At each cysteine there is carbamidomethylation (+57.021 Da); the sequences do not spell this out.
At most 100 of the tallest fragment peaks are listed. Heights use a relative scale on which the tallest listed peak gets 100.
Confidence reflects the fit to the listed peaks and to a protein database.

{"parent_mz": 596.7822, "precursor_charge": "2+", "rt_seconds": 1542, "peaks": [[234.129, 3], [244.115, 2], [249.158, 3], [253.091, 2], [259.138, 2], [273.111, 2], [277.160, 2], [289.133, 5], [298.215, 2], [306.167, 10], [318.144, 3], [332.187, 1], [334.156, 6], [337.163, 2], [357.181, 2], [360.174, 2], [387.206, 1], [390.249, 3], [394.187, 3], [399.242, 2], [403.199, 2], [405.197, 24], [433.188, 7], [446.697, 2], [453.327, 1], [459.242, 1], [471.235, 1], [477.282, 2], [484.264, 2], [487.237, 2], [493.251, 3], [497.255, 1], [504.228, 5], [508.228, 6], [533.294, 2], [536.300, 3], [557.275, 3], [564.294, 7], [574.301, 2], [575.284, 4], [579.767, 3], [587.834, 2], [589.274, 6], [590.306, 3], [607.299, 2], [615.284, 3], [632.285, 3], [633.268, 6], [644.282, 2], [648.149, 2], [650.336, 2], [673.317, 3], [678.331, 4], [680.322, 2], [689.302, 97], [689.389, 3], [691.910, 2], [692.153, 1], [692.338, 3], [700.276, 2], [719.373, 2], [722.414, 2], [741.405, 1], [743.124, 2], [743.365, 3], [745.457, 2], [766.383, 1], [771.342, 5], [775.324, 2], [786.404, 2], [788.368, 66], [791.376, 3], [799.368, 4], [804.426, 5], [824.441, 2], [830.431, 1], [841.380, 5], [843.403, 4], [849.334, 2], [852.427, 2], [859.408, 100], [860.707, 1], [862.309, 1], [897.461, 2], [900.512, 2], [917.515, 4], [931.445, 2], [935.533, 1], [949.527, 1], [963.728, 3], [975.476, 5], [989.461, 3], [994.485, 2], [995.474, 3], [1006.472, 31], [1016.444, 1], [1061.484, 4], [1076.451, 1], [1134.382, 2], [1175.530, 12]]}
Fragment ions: {"433.188": "y3 +HNY", "504.228": "y4 +A", "632.285": "y6 +GA", "689.302": "y7 +G", "788.368": "y8 +V", "859.408": "y9 +A", "1006.472": "y10 +F", "334.156": "b2 +WF", "405.197": "b3 +A", "771.342": "y8-NH3", "989.461": "y10-NH3", "337.163": "int(GAAH)", "394.187": "int(AAHN)"}
Ranked matches:
- WFAVGGAAHNY, 99%
Molecular formula: C57H73N15O14
Matched intensity: 60%
Bond coverage: 7 of 10
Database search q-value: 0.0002
Precursor neutral mass: 1191.550 Da
Peptide ends: one end was not made by the enzyme

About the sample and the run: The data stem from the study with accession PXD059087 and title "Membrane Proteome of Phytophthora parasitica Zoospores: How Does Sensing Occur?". This one is from Phytophthora nicotianae. The sample: material: zoospore flagella membrane fraction; time: zoospore stage; medium: V8 liquid medium, then 2% water agar for 7 days, zoospores released in water; extract: membrane-enriched (Mem-PER), SDS-PAGE gel band in-gel tryptic digest. Digestion protease: trypsin. Instrument = timsTOF Pro.